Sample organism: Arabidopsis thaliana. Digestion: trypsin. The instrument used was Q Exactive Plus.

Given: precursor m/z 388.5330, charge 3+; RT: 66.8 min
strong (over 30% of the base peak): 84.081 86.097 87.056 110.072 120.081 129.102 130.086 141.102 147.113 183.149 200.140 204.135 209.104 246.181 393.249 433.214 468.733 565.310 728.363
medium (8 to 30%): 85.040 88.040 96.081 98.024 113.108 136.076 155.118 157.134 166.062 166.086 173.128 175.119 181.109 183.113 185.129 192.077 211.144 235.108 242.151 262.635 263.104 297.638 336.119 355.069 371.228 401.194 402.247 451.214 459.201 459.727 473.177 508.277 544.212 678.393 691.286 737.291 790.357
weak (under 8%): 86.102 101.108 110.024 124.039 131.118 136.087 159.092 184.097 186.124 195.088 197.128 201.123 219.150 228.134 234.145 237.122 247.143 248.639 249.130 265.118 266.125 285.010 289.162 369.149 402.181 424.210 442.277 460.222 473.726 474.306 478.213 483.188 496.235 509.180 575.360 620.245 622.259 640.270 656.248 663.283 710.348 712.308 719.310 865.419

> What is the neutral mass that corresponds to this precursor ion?
The value is 1162.577 Da, the product of (m/z − 1.00728) and 3.

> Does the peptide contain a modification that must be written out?
The answer is no.

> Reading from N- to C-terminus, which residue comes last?
K, lysine.

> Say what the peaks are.
147.113 -> y1; 246.181 -> y2; 393.249 -> y3; 197.128 -> y3(2+); 508.277 -> y4; 728.363 -> y6; 865.419 -> y7; 433.214 -> y7(2+); 468.733 -> y8(2+); 228.134 -> b2; 129.102 -> y1-18; 130.086 -> y1-17; 710.348 -> y6-18; 424.210 -> y7-18(2+); 459.727 -> y8-18(2+); 460.222 -> y8-17(2+); 87.056 -> a1; 200.140 -> a2; 157.134 -> int. IA-28; 181.109 -> int. AH-28; 185.129 -> int. IA; 195.088 -> int. HG; 209.104 -> int. AH; 219.150 -> int. FV-28; 235.108 -> int. DF-28; 247.143 -> int. FV; 263.104 -> int. DF; 266.125 -> int. AHG; 336.119 -> int. GYD; 473.177 -> int. HGYD; 483.188 -> int. GYDF; 84.081 -> K-17 immonium; 86.097 -> L/I immonium; 88.040 -> D immonium; 101.108 -> K immonium; 110.072 -> H immonium; 120.081 -> F immonium; 136.076 -> Y immonium

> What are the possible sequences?
1) NIAHGYDFVK - 0.99

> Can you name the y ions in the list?
y1, y2, y3, y4, y6, y7 and y8.

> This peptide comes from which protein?
Probable protein phosphatase 2C 20 (PPC3-1.2, Q9SIU8), residues 29 to 38 (shared; other genes: 3).